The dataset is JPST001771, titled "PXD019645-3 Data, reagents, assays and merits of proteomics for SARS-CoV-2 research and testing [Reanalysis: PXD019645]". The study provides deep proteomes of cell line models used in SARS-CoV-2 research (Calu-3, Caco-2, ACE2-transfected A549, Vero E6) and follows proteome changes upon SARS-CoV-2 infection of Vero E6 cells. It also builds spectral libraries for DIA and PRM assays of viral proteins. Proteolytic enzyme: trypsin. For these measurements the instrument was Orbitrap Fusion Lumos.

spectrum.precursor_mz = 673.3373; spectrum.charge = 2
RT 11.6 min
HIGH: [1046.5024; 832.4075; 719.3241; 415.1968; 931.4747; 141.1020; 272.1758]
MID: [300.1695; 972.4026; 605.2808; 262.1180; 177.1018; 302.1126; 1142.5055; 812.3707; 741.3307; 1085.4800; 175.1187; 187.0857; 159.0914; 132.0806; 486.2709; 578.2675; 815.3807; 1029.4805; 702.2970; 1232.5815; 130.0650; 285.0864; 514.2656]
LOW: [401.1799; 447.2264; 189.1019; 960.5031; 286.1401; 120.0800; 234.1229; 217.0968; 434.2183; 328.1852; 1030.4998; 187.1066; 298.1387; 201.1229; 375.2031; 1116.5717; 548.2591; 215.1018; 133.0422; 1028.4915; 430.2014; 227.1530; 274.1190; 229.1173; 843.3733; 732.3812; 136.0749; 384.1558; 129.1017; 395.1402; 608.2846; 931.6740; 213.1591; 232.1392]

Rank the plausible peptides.
LWDVLNGNC[+57.0215]VR
Certainty: 99%

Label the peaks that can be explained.
133.0422 → immonium C(cam)
159.0914 → immonium W
175.1187 → y1
187.1066 → internal DV-CO
213.1591 → internal VL
215.1018 → internal DV
272.1758 → a2
274.1190 → internal WD-CO
300.1695 → b2
302.1126 → internal WD
328.1852 → internal DVL
401.1799 → internal WDV
415.1968 → b3
434.2183 → y3
486.2709 → a4
514.2656 → b4
548.2591 → y4
605.2808 → y5
608.2846 → y10-NH3++
702.2970 → y6-NH3
719.3241 → y6
815.3807 → y7-NH3
832.4075 → y7
931.4747 → y8
1028.4915 → y9-H2O
1029.4805 → y9-NH3
1046.5024 → y9
1232.5815 → y10

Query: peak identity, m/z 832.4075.
m/z 832.4075, ion y7, the last 7 residues (LNGNCVR), charge 1+.

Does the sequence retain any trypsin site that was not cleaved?
No site was missed.

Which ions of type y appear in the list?
y1, y3, y4, y5, y6, y7, y8, y9 and y10.

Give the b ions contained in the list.
b2, b3 and b4.